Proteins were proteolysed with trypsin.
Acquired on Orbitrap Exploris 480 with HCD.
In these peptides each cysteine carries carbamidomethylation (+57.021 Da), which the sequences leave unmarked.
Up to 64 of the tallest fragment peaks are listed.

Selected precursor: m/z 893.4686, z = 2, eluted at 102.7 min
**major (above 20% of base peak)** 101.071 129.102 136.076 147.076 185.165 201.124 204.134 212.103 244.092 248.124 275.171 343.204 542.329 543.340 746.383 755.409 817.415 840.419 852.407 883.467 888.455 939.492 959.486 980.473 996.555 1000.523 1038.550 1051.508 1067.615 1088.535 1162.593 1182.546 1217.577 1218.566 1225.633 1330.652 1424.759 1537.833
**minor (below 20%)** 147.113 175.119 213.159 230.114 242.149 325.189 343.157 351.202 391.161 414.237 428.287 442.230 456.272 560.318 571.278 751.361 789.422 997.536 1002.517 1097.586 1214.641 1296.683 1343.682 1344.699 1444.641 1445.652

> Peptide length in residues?
A total of 18 residues.

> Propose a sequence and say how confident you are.
ALTGILEEAAAGEGNITR, secure

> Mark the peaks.
- 175.119: y1+
- 244.092: int. GEG
- 325.189: b4-H2O+
- 343.204: b4+
- 560.318: y5+
- 746.383: y7+
- 817.415: y8+
- 888.455: y9+
- 959.486: y10+
- 1088.535: y11+
- 1097.586: b12+
- 1217.577: y12+
- 1330.652: y13+
Apparently also in the isolation window: RLDADLAQITQAQITQ (2+, m/z 892.97): y1+ 147.076, y2+ 248.124, b7+ 755.409, b8+ 883.467, b9+ 996.555, b13+ 1424.759, b14+ 1537.833